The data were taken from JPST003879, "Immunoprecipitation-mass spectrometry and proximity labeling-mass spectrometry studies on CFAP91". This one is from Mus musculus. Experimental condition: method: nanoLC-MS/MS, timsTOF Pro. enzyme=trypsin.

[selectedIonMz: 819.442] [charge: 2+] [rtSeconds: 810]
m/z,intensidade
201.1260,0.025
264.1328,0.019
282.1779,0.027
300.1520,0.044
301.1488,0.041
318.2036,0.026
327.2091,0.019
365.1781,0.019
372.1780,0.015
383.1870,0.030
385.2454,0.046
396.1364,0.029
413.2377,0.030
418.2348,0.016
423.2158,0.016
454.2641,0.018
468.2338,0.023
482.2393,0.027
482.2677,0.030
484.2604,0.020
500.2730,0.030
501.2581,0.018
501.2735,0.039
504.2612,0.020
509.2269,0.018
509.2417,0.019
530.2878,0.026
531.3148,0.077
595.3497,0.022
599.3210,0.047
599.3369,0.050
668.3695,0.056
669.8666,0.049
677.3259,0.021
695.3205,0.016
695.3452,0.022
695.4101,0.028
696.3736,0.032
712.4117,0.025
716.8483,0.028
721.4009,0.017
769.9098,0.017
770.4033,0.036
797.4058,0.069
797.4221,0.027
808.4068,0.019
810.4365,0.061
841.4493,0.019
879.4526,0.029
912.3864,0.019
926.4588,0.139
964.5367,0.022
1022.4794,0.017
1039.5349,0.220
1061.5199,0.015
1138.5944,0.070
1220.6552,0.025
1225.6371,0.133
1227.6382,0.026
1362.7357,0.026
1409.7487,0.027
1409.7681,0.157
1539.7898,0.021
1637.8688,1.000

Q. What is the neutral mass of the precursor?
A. The expression (m/z − 1.00728) × 2 evaluates to 1636.869 Da.

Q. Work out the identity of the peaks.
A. y4 418.2348 | y5 +I 531.3148 | y6 +H 668.3695 | y7 +E 797.4221 | y8 +E 926.4588 | y9 +L 1039.5349 | y10 +V 1138.5944 | y11 +S 1225.6371 | y12^2 +L 669.8666 | y13 +A 1409.7681 | y14^2 +E 769.9098 | b3 +VEA 300.1520 | b4 +L 413.2377 | b5 +S 500.2730 | b6 +V 599.3369 | b7 +L 712.4117 | b11 1220.6552 | b13 +AA 1362.7357 | y13-H2O^2 696.3736 | b5-H2O 482.2677 | a2 201.1260 | a4 385.2454 | p-H2O^2 810.4365 | p 1637.8688 | int. LEE 372.1780

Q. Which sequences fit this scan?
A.
- VEALSVLEEHIAAEK [0.99]

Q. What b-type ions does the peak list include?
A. b3, b4, b5, b6, b7, b11 and b13.